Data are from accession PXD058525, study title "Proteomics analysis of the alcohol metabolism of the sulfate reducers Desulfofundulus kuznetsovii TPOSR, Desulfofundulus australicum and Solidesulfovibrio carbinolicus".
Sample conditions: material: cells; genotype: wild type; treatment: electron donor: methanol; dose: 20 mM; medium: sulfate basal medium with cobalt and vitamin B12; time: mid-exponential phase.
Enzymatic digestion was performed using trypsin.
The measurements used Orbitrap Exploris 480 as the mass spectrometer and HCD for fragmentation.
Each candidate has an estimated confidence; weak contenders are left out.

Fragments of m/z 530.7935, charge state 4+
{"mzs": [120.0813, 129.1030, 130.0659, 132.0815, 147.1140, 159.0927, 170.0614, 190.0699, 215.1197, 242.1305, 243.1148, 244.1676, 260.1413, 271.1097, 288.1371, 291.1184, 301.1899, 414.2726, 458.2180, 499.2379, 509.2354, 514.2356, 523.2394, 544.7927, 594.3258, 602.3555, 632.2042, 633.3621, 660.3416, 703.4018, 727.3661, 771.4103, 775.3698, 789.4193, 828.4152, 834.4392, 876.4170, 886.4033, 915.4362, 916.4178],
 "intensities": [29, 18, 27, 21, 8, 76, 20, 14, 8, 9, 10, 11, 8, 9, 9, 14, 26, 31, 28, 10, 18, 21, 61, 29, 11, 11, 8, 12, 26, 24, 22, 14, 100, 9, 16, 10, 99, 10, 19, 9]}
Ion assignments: immonium F (120.08), y1-H2O (129.10), y1 (147.11), y4-NH3(2+) (260.14), b9(2+) (544.79), b10(2+) (594.33), y5 (633.36), y7 (834.44)
Candidate: KRGELIEFDVVSNPEFLK - strong, 90%
PTMs: none
Backbone bonds with an ion: 5 of 17
Protein: UDP-glucose 6-dehydrogenase (C3Y92_12650, A0A4P6I2H5)
Measured neutral mass: 2119.145 Da